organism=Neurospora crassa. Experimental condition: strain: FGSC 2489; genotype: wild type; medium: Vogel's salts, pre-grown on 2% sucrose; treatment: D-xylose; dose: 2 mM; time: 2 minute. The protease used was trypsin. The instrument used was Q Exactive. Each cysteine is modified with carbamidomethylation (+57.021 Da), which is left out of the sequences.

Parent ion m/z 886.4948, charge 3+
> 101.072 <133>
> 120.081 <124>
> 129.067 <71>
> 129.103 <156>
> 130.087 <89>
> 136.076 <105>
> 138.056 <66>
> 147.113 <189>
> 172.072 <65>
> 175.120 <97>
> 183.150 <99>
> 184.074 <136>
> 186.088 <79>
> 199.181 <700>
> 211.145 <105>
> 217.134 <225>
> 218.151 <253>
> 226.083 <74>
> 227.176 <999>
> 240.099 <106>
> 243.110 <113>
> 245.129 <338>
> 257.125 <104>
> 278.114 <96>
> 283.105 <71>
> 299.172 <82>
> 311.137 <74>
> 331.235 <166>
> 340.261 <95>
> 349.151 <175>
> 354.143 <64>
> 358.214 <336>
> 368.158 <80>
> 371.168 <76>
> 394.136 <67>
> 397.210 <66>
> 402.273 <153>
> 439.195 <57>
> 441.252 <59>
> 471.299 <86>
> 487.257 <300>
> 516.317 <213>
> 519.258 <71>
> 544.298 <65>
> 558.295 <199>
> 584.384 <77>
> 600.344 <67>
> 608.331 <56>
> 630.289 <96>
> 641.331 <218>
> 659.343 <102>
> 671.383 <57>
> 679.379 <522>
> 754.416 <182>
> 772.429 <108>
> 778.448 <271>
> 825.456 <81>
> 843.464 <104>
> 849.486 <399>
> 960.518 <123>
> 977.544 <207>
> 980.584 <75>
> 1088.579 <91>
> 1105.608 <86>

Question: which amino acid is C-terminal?
K (lysine).

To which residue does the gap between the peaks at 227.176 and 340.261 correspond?
A difference of 113.085 is observed; it matches leucine or isoleucine (L/I), residue mass 113.084.

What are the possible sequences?
LLLPFLEATLAAGNQQQAVYNALAK
ID confidence: confident
Close rivals: none

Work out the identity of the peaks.
Imm-Q 101.07; Imm-F 120.08; internal-AG 129.07; y1-H2O 129.10; y1-NH3 130.09; Imm-Y 136.08; y1 147.11; internal-GN 172.07; internal-LP-CO 183.15; internal-NA 186.09; a2 199.18; internal-LP 211.15; internal-PF-CO 217.13; y2 218.15; b2 227.18; internal-NQ 243.11; internal-PF 245.13; internal-QQ 257.13; internal-YN 278.11; internal-QAV 299.17; y3 331.24; b3 340.26; internal-YNA 349.15; internal-LPF 358.21; internal-NQQ 371.17; y4 402.27; internal-LLPF 471.30; internal-PFLE 487.26; y5 516.32; internal-PFLEA 558.30; b5 584.38; internal-PFLEAT 659.34; y6 679.38; y7 778.45; y8 849.49; y9-NH3 960.52; y9 977.54; b9-H2O 980.58; y10-NH3 1088.58; y10 1105.61